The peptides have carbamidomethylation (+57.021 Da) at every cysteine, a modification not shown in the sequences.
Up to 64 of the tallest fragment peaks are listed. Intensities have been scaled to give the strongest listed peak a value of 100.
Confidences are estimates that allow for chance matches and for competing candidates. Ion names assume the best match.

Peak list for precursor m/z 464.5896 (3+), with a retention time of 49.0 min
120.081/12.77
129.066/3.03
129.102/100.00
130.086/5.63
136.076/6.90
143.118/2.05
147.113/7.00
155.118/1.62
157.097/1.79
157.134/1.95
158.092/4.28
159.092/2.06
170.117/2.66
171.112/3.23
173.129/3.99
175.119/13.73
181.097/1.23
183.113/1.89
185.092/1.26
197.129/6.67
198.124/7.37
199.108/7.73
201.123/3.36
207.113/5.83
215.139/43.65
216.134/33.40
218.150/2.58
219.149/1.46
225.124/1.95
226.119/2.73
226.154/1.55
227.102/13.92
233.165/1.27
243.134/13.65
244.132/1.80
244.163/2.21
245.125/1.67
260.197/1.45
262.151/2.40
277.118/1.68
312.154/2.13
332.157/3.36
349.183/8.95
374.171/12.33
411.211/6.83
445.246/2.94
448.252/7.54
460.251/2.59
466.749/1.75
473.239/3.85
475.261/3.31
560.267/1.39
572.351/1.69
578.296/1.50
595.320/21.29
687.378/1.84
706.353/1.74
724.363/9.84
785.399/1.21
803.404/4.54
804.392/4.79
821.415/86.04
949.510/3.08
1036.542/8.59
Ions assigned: y_1 = 175.12; y_2 = 262.15; y_3 = 349.18; y_4 = 448.25; y_5 = 595.32; y_6 = 724.36; y_7 = 821.42; y_7++ = 411.21; y_8 = 949.51; y_8++ = 475.26; y_9 = 1036.54; b_2 = 243.13; y_1-NH3 = 158.09; y_2-NH3 = 245.13; y_3-NH3 = 332.16; y_5-NH3 = 578.30; y_6-H2O = 706.35; y_7-H2O = 803.40; y_7-NH3 = 804.39; y_8-NH3++ = 466.75; b_2-H2O = 225.12; a_2 = 215.14; internal-IS-CO = 173.13; internal-IS-H2O = 183.11; internal-SK-H2O = 198.12; internal-PE-CO = 199.11; internal-IS = 201.12; internal-SK = 216.13; internal-KP = 226.15; internal-PE = 227.10; internal-EF = 277.12; internal-PEF = 374.17; internal-PEFV = 473.24; imm. F = 120.08
Top candidate: IEISKPEFVSSR (confidence 0.99)
PTMs: none | Precursor error: +1.0 ppm | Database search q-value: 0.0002 | Protein: Uncharacterized protein (TDE_1128, Q73NM4) | Organism: Treponema denticola | Observed mass: 1390.747 Da | Order not shown by the fragments: I1-E2

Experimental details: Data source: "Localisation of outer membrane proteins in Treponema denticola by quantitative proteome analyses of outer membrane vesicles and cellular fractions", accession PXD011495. Organism: Treponema denticola ATCC 35405. Recorded for this sample: strain: ATCC 35405. Protease for the digest: trypsin. MS used: Q Exactive.